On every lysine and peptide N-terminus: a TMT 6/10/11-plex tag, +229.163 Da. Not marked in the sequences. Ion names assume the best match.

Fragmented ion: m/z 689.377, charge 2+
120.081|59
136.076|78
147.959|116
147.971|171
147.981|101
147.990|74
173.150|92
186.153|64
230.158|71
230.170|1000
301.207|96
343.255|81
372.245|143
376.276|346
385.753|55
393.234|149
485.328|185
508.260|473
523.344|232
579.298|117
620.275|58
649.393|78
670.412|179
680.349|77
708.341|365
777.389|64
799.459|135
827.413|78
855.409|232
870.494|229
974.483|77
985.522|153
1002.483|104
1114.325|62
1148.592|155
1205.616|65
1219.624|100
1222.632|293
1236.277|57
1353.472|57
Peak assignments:
120.081 F immonium
136.076 Y immonium
230.170 whole tag
376.276 y1
393.234 b1
508.260 b2
523.344 y2
579.298 b3
670.412 y3
680.349 a4
708.341 b4
799.459 y4
827.413 a5
855.409 b5
870.494 y5
974.483 a6
985.522 y6
1002.483 b6
Possible sequences:
- YDAEFFK [99%]
Modifications: only the fixed ones
Chemical formula: C61[13C]8H98N10[15N]2O17
Calculated mass: 1376.7382 Da
Bond coverage: 6 of 6
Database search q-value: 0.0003

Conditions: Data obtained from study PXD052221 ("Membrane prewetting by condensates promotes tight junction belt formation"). The biological material was derived from Canis lupus familiaris. Conditions of this sample: strain: MDCK-II. The protease used was trypsin. Note that the instrument was Orbitrap Fusion Lumos.